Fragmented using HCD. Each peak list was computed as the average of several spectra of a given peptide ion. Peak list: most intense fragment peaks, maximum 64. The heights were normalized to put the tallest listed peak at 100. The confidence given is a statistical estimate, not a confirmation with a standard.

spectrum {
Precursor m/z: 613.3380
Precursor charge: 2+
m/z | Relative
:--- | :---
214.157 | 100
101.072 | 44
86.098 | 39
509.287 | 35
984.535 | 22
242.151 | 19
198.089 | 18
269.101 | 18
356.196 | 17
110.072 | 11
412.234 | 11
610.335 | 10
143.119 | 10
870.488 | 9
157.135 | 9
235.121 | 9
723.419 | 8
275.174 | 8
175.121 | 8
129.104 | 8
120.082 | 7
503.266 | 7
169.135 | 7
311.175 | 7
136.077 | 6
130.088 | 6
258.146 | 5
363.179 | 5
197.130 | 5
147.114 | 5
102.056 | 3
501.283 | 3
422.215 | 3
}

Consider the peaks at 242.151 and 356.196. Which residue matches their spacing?
The separation is 114.045, consistent with asparagine (N) at residue mass 114.043.

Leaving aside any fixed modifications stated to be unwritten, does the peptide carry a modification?
Yes, this peptide carries carbamidomethylation on the N-terminus.

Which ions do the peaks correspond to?
147.11 (y1+), 275.17 (y2+), 412.23 (y3+), 509.29 (y4+), 610.34 (y5+), 723.42 (y6+), 870.49 (y7+), 984.54 (y8+), 242.15 (b2+), 356.20 (b3+), 503.27 (b4+), 129.10 (y1-H2O+), 130.09 (y1-NH3+), 258.15 (y2-NH3+), 101.07 (a1+), 214.16 (a2+), 235.12 (PH internal), 363.18 (PHQ internal), 86.10 (imm. L/I), 110.07 (imm. H), 120.08 (imm. F)

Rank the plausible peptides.
(cam)-ALNFLTPHQK
Confidence: 99%

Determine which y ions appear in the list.
y1, y2, y3, y4, y5, y6, y7 and y8.

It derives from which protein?
Respiratory nitrate reductase 1 alpha chain (narG, P09152), residues 1086 to 1095 (other genes whose proteins hold it: 1).

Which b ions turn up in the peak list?
b2, b3 and b4.

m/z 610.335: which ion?
mz=610.335; ion=y5+; description=the last 5 residues (TPHQK), charge 1+